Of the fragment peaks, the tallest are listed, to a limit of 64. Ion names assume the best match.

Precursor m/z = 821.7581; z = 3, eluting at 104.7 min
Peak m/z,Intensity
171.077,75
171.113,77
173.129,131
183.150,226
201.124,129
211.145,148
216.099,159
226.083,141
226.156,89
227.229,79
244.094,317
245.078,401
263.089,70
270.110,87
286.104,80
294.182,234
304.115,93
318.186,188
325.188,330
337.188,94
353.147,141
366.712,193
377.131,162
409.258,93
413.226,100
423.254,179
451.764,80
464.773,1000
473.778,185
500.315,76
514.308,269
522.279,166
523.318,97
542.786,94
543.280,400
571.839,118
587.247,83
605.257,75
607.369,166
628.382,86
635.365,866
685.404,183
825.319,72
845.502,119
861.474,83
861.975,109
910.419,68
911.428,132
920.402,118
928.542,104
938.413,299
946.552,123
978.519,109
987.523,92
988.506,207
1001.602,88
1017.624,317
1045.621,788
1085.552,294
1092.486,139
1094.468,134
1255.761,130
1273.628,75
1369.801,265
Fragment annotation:
ion	m/z
y2 +ED	263.089
y3 +N	377.131
y10	1094.468
b4	522.279
b5 +L	635.365
b5²⁺	318.186
b6²⁺ +P	366.712
b7 +I	845.502
b7²⁺	423.254
b8 +T	946.552
b8²⁺	473.778
b9 +V	1045.621
b9²⁺	523.318
b10²⁺ +P	571.839
b11 +I	1255.761
b11²⁺	628.382
b12 +N	1369.801
b12²⁺	685.404
b18²⁺	987.523
y2-H2O	245.078
b8-H2O	928.542
b8-H2O²⁺	464.773
b9-H2O²⁺	514.308
b16-H2O²⁺	861.474
b18-H2O²⁺	978.519
a5	607.369
a9	1017.624
int(TV-CO)	173.129
int(LP-CO)	183.150
int(TV)	201.124
int(LP)	211.145
int(NE-CO)	216.099
int(NE-H2O)	226.083
int(NE)	244.094
int(PDG)	270.110
int(PIN)	325.188
int(PDGTFS)	605.257
b16-H2O²⁺ 13C	861.975
Likeliest peptide: RDIHLPITVPINPDGTFSINED, almost certain
Modifications: none | Formula: C109H171N29O36 | Calculated mass: 2462.2442 Da | Share of listed intensity explained: 71% | Bond coverage: 12 of 21 | Protein: Vitellogenin 5 precursor (vtg5, A0A8M1N6R0) | Location: 1325-1346 | Protein's organism: Danio rerio | Measured neutral mass: 2462.252 Da | Order taken from the database: R1-H4, P13-S18, E21-D22

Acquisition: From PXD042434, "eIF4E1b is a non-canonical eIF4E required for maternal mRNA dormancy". Sampled organism(s): Danio rerio. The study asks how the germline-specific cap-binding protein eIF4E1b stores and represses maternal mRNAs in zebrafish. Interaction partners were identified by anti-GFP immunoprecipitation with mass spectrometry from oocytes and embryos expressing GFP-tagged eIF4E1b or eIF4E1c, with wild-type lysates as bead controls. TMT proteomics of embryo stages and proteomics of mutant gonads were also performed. enzyme=trypsin. The experiment used HCD for fragmentation.